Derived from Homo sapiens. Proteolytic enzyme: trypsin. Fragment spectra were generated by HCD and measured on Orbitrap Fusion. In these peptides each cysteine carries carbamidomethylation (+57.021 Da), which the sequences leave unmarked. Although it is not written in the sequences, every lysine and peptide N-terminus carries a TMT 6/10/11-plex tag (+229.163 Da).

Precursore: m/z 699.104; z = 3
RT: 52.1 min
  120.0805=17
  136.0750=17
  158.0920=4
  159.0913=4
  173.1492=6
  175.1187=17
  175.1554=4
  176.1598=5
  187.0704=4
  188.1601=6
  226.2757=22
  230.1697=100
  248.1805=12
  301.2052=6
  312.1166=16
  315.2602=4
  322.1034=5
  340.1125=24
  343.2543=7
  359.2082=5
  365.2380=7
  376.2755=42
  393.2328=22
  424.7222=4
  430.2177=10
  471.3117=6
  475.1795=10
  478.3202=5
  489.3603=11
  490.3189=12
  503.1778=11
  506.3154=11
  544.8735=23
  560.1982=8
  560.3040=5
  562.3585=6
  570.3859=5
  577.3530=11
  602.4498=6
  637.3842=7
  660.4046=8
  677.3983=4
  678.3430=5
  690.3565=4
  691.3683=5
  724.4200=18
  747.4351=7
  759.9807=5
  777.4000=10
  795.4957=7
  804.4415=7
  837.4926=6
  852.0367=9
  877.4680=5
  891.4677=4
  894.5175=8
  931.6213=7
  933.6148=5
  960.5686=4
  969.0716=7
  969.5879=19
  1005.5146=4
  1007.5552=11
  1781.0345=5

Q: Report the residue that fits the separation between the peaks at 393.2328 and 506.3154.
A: The match is leucine or isoleucine (L/I): gap 113.0826, residue mass 113.0841.

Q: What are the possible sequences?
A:
1. YIATITDKELLK - 99%

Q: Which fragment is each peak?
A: 136.0750 (imm Y); 230.1697 (whole tag); 365.2380 (a1); 376.2755 (y1); 393.2328 (b1); 478.3202 (a2); 489.3603 (y2); 506.3154 (b2); 544.8735 (y5++); 577.3530 (b3); 602.4498 (y3); 747.4351 (b9++); 759.9807 (y9++); 795.4957 (y10++); 852.0367 (y11++); 1007.5552 (b7)